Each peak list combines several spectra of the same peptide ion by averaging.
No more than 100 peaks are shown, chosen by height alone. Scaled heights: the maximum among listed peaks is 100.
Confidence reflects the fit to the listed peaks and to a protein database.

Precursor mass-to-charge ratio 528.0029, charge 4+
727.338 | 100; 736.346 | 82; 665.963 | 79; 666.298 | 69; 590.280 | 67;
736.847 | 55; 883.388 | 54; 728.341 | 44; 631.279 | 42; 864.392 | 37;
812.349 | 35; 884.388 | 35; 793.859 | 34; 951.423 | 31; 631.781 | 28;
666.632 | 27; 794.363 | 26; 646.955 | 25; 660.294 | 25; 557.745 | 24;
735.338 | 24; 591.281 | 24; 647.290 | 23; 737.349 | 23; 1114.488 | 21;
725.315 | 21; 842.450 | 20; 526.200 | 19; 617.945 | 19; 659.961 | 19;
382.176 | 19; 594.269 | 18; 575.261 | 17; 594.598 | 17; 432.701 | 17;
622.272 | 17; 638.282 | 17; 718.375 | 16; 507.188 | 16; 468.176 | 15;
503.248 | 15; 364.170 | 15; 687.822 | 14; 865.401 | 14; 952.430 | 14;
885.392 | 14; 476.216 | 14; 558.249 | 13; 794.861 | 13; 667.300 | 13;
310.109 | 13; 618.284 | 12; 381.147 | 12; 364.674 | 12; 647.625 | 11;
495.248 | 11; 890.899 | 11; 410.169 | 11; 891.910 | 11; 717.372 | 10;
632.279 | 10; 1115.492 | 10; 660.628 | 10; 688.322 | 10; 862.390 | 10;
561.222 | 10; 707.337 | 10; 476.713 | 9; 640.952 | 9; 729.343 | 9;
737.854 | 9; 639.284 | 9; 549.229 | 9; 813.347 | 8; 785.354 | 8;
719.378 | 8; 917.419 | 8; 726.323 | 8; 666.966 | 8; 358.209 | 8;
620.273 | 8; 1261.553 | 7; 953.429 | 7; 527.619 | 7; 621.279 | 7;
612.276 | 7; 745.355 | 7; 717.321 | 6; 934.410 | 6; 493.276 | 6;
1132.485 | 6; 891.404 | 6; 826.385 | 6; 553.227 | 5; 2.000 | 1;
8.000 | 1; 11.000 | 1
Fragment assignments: y4 503.25 | y5 +S 590.28 | y6 +H 727.34 | y6^2 364.17 | y7 +H 864.39 | y7^2 432.70 | y8 +S 951.42 | y8^2 476.22 | y9 +Y 1114.49 | y9^2 557.75 | y10 +F 1261.55 | y10^2 631.28 | y11^2 +L 687.82 | y12^2 +P 736.35 | y13^2 +D 793.86 | y14^2 +H 862.39 | y14^3 575.26 | y15^2 +G 890.90 | y15^3 594.27 | y16^3 +A 617.95 | y17^3 +S 646.96 | y18^3 +G 665.96 | b7 638.28 | b8 +P 735.34 | y9-17^2 549.23 | y10-18^2 622.27 | y13-17^2 785.35 | y16-18^2 917.42 | b7-18 620.27 | b8-18 717.32 | a8 707.34 | internal-GHD 310.11 | internal-PLF 358.21 | internal-AGHD 381.15 | internal-PLFYSH 745.36 | y6^2 M+1 364.67 | y8^2 M+1 476.71 | y9^2 M+1 558.25 | y5 M+1 591.28 | y15^3 M+1 594.60 | y16^3 M+1 618.28 | y10^2 M+1 631.78 | y10^2 M+2 632.28 | b7 M+1 639.28 | y17^3 M+1 647.29 | y17^3 M+2 647.63 | y18^3 M+1 666.30 | y18^3 M+2 666.63 | y18^3 M+3 666.97 | y11^2 M+1 688.32 | y6 M+1 728.34 | y6 M+2 729.34 | y12^2 M+1 736.85 | y12^2 M+2 737.35 | y12^2 M+3 737.85 | y13^2 M+1 794.36 | y13^2 M+2 794.86 | y7 M+1 865.40 | y15^2 M+1 891.40 | y15^2 M+2 891.91 | y8 M+1 952.43 | y8 M+2 953.43 | y9 M+1 1115.49
Best hit: LGSAGHDPLFYSHHSNVDR, 0.99
Modified residues: none | Molecular formula: C92H133N29O29 | Calculated monoisotopic mass: 2107.9824 Da | Intensity explained: 75% | Bond coverage: 15 of 18 | Stretches of unproven order: N16-R19

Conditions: Derived from Zea mays. Dissociation method: CID.